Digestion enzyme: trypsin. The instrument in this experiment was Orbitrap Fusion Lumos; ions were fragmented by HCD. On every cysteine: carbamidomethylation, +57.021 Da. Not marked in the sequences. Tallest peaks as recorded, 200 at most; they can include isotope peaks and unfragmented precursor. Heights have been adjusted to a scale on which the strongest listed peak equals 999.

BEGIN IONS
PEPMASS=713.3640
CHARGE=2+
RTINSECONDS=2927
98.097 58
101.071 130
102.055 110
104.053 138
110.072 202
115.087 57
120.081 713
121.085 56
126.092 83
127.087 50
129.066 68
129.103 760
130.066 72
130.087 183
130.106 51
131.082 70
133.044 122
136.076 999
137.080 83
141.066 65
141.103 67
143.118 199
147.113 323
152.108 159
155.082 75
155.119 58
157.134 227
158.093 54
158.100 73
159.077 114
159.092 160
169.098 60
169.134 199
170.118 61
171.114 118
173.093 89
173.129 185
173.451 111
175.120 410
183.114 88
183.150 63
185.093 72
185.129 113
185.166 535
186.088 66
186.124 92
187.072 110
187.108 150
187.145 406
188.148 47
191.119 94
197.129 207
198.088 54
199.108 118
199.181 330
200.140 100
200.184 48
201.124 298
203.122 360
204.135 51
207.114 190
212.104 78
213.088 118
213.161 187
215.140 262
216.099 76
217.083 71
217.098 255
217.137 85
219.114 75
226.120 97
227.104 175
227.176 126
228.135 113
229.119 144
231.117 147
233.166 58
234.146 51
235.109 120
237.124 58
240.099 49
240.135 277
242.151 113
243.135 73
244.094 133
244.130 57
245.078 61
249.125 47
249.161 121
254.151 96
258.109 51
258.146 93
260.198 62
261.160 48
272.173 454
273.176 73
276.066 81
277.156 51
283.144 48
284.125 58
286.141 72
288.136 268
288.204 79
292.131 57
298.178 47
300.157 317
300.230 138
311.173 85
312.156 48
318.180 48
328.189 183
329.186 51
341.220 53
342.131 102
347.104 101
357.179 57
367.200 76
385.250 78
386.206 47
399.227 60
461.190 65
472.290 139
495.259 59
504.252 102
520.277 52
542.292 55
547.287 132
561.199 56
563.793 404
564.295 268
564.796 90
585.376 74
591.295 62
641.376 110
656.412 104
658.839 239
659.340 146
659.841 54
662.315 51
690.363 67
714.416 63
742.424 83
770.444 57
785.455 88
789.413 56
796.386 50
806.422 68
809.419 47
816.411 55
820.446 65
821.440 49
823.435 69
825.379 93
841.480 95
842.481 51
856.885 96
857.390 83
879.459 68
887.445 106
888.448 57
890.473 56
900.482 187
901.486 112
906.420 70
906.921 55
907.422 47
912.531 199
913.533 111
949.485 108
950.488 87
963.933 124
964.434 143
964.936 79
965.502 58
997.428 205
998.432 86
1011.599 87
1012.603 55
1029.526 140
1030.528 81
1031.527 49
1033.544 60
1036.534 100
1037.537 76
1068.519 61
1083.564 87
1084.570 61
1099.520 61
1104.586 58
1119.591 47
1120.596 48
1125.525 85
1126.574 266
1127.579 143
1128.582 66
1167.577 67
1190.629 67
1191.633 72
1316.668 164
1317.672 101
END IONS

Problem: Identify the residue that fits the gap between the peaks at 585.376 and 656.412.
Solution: Measured gap 71.036 versus residue mass 71.037: a match to alanine (A).

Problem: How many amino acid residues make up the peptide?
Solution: Its length is 13 residues.

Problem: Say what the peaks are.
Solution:
175.12,y1
272.17,y2
472.29,y4
585.38,y5
656.41,y6
785.46,y7
900.48,y8
1029.53,y9
1126.57,y10
563.79,y10++
187.07,b2
300.16,b3
158.09,y1-NH3
159.08,a2
102.06,Imm-E
273.18,y2 isotope
564.30,y10++ isotope
564.80,y10++ 2nd isotope
901.49,y8 isotope
1030.53,y9 isotope
1031.53,y9 2nd isotope
1127.58,y10 isotope
1128.58,y10 2nd isotope

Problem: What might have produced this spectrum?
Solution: ADLPEDEALSLPR - 99%
Looks chimeric with: GTVMADELIQGYK (2+), giving y1 147.11, b3 258.15, y3 367.20, y4 495.26, y8 965.50, y9 1036.53, y10 1167.58